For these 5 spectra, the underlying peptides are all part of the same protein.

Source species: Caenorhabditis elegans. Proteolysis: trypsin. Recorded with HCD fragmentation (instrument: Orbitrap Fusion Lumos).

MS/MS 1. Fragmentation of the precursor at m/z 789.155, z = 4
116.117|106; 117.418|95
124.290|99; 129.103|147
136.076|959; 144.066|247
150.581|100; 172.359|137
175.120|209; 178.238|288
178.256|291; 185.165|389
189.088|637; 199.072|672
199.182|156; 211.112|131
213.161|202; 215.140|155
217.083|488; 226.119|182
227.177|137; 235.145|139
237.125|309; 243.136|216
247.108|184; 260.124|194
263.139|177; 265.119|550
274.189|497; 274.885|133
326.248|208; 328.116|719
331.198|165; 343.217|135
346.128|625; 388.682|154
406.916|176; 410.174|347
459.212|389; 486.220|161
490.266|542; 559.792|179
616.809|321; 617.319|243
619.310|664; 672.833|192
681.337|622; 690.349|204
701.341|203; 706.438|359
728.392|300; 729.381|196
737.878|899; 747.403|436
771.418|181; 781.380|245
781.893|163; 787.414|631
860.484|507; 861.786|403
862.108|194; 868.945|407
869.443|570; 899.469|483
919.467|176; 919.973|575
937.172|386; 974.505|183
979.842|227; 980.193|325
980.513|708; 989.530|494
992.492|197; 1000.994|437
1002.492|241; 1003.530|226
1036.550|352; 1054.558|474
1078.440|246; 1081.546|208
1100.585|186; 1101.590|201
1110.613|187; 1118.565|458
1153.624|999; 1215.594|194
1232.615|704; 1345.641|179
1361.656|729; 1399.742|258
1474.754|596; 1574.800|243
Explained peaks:
175.12 y1
274.19 y2
490.27 y4
619.31 y5
747.40 y6
860.48 y7
989.53 y8
1118.57 y9
559.79 y9++
1232.62 y10
616.81 y10++
1361.66 y11
681.34 y11++
1474.75 y12
737.88 y12++
787.41 y13++
868.95 y14++
919.47 y15++
1000.99 y16++
979.84 y24+++
217.08 b2
346.13 b3
459.21 b4
728.39 b6
1054.56 b9
1153.62 b10
237.13 y4-NH3++
729.38 y6-H2O
1215.59 y10-NH3
992.49 y16-NH3++
199.07 b2-H2O
328.12 b3-H2O
1036.55 b9-H2O
1399.74 b12-H2O
781.89 b13-H2O++
189.09 a2
185.17 VL-CO internal
199.18 LI-CO internal
213.16 VL internal
215.14 EL-CO internal
226.12 PQ internal
227.18 LI internal
235.15 VY-CO internal
243.14 EL internal
247.11 YT-H2O internal
263.14 VY internal
265.12 YT internal
486.22 LENE internal
690.35 PQTVYT internal
136.08 immonium Y
869.44 y14++ isotope
Potential peptides: {"DTELIRPQTVYTYVLENEELKESEVR": "99%"}

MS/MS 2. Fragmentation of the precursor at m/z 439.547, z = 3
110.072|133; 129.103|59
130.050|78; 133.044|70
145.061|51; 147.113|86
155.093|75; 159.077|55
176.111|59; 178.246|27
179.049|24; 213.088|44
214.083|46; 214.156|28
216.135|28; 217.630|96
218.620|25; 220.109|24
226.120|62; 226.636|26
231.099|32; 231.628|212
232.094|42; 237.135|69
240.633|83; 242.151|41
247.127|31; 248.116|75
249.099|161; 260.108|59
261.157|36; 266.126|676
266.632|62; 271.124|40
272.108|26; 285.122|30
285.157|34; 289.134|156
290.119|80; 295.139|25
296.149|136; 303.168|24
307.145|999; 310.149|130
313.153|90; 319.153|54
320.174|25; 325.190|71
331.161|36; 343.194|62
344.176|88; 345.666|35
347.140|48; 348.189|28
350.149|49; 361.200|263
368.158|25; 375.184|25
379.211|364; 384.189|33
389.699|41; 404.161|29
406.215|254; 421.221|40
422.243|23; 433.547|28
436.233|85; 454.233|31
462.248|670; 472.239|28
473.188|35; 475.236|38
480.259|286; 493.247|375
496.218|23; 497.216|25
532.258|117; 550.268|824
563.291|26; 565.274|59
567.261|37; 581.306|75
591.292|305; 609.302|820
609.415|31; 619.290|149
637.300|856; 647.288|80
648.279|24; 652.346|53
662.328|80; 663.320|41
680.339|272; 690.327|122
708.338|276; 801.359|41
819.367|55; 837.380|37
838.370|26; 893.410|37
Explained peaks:
147.11 y1
307.15 y2
406.22 y3
493.25 y4
247.13 y4++
550.27 y5
637.30 y6
319.15 y6++
708.34 y7
837.38 y8
266.13 b2
379.21 b3
480.26 b4
240.63 b4++
609.30 b5
680.34 b6
384.19 b7++
129.10 y1-H2O
289.13 y2-H2O
290.12 y2-NH3
475.24 y4-H2O
532.26 y5-H2O
266.63 y5-H2O++
619.29 y6-H2O
310.15 y6-H2O++
690.33 y7-H2O
345.67 y7-H2O++
819.37 y8-H2O
248.12 b2-H2O
249.10 b2-NH3
361.20 b3-H2O
462.25 b4-H2O
231.63 b4-H2O++
591.29 b5-H2O
296.15 b5-H2O++
662.33 b6-H2O
375.18 b7-H2O++
893.41 b9-H2O
581.31 a5
652.35 a6
433.55 precursor-H2O+++
145.06 SG internal
159.08 AS internal
213.09 TE-H2O internal
214.08 SGS-H2O internal
214.16 QL-CO internal
231.10 TE internal
232.09 SGS internal
242.15 QL internal
260.11 VC[+57.0215] internal
331.16 SGSV internal
347.14 SVC[+57.0215] internal
404.16 GSVC[+57.0215] internal
472.24 QLTE internal
110.07 immonium H
133.04 immonium C(cam)
Potential peptides: {"HQLTEASGSVC[+57.0215]K": "99%"}

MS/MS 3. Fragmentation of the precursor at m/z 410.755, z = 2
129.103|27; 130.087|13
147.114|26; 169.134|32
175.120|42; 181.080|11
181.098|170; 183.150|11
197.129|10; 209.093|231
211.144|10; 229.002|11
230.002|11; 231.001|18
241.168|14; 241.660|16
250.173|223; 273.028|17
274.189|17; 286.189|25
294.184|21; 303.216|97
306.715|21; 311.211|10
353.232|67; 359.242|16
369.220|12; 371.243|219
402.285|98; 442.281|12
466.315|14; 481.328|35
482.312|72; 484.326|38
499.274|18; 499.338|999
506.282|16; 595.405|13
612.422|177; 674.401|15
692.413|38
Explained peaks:
147.11 y1
303.22 y2
402.29 y3
499.34 y4
250.17 y4++
612.42 y5
306.72 y5++
209.09 b2
674.40 b6
129.10 y1-H2O
130.09 y1-NH3
286.19 y2-NH3
481.33 y4-H2O
482.31 y4-NH3
241.66 y4-NH3++
181.10 a2
294.18 a3
169.13 PV-CO internal
183.15 PL-CO internal
197.13 PV internal
211.14 PL internal
353.23 PVR internal
466.32 LPVR internal
Potential peptides: {"[-17.0265]-QPLPVRK": "99%"}

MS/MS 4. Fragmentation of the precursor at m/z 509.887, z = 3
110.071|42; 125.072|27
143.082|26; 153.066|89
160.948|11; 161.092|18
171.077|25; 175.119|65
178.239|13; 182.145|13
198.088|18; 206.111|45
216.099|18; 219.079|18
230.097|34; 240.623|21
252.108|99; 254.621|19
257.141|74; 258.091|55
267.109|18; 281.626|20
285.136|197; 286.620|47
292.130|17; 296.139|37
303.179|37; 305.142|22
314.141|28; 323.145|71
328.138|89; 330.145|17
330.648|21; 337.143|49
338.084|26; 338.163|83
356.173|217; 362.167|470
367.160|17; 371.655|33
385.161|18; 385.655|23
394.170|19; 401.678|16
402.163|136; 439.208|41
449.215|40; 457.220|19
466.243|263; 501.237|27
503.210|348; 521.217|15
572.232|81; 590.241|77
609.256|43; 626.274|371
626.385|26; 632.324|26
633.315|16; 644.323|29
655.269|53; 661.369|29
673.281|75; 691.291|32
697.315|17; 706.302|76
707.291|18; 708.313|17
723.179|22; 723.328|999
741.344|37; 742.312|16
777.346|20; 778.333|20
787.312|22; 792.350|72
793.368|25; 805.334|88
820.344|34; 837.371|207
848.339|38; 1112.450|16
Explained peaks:
175.12 y1
303.18 y2
466.24 y3
626.27 y4
723.33 y5
362.17 y5++
837.37 y6
285.14 b2
356.17 b3
503.21 b4
252.11 b4++
590.24 b5
691.29 b6
805.33 b7
449.22 y3-NH3
706.30 y5-NH3
820.34 y6-NH3
338.16 b3-H2O
439.21 b4-CH4SO
572.23 b5-H2O
286.62 b5-H2O++
673.28 b6-H2O
337.14 b6-H2O++
257.14 a2
198.09 TN-H2O internal
216.10 TN internal
219.08 AM[+15.9949] internal
230.10 PC[+57.0215]-CO internal
258.09 PC[+57.0215] internal
292.13 YQ internal
110.07 immonium H
Potential peptides: {"HFAM[+15.9949]STNPC[+57.0215]YQR": "99%"}

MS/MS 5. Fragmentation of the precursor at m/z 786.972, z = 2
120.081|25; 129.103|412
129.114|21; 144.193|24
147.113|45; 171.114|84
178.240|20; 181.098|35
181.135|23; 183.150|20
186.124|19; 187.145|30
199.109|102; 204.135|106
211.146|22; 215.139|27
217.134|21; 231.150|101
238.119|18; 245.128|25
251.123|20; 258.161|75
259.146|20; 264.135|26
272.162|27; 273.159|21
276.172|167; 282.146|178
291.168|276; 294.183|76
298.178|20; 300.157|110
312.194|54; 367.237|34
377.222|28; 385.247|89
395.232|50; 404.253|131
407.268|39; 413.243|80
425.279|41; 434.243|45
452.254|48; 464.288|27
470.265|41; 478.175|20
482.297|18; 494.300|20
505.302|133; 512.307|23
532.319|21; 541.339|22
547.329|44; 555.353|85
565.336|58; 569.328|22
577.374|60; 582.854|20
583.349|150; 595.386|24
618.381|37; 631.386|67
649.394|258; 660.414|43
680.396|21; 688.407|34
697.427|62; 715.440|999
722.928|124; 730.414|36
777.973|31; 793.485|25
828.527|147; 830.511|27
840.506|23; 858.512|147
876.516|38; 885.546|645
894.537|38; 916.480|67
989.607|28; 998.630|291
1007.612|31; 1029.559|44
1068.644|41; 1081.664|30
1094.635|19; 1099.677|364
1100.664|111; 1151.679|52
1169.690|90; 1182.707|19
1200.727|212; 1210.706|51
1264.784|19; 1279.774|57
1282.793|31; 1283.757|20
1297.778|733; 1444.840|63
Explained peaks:
147.11 y1
204.14 y2
291.17 y3
404.25 y4
505.30 y5
618.38 y6
715.44 y7
828.53 y8
885.55 y9
998.63 y10
1099.68 y11
1200.73 y12
1297.78 y13
649.39 y13++
1444.84 y14
722.93 y14++
276.17 b2
688.41 b6
858.51 b8
1068.64 b10
1169.69 b11
1282.79 b12
129.10 y1-H2O
186.12 y2-H2O
273.16 y3-H2O
697.43 y7-H2O
1081.66 y11-H2O
541.34 y11-H2O++
1182.71 y12-H2O
1279.77 y13-H2O
258.16 b2-H2O
259.15 b2-NH3
840.51 b8-H2O
1151.68 b11-H2O
1264.78 b12-H2O
660.41 a6
777.97 precursor-H2O++
171.11 LG internal
181.10 PT-H2O internal
183.15 LP-CO internal
187.15 TL-CO internal
199.11 PT internal
211.15 LP internal
215.14 TL internal
217.13 FP-CO internal
245.13 FP internal
272.16 TLG internal
282.15 PTT-H2O internal
294.18 PLT-H2O internal
300.16 PTT internal
312.19 PLT internal
385.25 TLGL internal
413.24 PTTL internal
425.28 LPLT internal
470.27 PTTLG internal
512.31 PLTIS internal
583.35 PTTLGL internal
120.08 immonium F
Potential peptides: {"KFPTTLGLPLTISGK": "99%"}

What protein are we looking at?
Vitellogenin-2 (vit-2, P05690).